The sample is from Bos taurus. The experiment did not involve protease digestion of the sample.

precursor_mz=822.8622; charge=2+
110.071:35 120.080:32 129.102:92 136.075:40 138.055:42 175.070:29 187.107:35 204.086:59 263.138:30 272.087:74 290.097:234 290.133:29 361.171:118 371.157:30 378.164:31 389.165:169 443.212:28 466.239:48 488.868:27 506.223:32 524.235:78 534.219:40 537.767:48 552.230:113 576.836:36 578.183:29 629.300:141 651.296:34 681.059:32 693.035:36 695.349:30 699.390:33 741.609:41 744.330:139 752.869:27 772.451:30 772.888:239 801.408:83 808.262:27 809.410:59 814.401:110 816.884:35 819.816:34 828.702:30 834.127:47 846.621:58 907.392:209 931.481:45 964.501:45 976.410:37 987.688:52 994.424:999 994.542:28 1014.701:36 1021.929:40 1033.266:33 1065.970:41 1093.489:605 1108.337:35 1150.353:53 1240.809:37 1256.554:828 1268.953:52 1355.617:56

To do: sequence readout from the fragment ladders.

A precursor at m/z 822.8622 with charge 2+ means a neutral mass of 1643.710 Da.

With water plus a proton (19.018) as the starting point, the y ladder from the C-terminus reads:
y(n) 466.239: +447.221 = a stretch of undetermined residues
y(n) 629.300: +163.061 = Y
y(n) 744.330: +115.030 = D
y(n) 907.392: +163.062 = Y
y(n) 994.424: +87.032 = S
y(n) 1093.489: +99.065 = V
y(n) 1256.554: +163.065 = Y
y(n) 1355.617: +99.063 = V
Delta mass, final y ion to intact peptide (MH+): 289.10 = a mass that would fit C + W

b-ion series, N-terminus onward, starting at 1.007 (a proton):
b2 175.070: +174.063 = a mass that would fit A + C, or S + S
b3 290.097: +115.027 = D
b4 389.165: +99.068 = V
b5 552.230: +163.065 = Y
b6 651.296: +99.066 = V

Sequence with mass gaps: (174.063 Da)DVYVSYDY(447.221 Da).

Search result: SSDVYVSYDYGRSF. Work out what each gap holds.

SS weighs 174.064, for the gap of 174.063.
GRSF weighs 447.223, for the gap of 447.221.
Peptide mass: 1643.710 Da (calculated).

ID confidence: 99%
Assignments: 466.239 = y4; 629.300 = y5; 744.330 = y6; 907.392 = y7; 994.424 = y8; 1093.489 = y9; 1256.554 = y10; 1355.617 = y11; 175.070 = b2; 290.097 = b3; 389.165 = b4; 552.230 = b5; 651.296 = b6; 976.410 = y8-H2O; 272.087 = b3-H2O; 371.157 = b4-H2O; 534.219 = b5-H2O; 361.171 = a4; 524.235 = a5; 187.107 = int. VS; 263.138 = int. VY; 378.164 = int. DVY; 120.080 = imm. F; 136.075 = imm. Y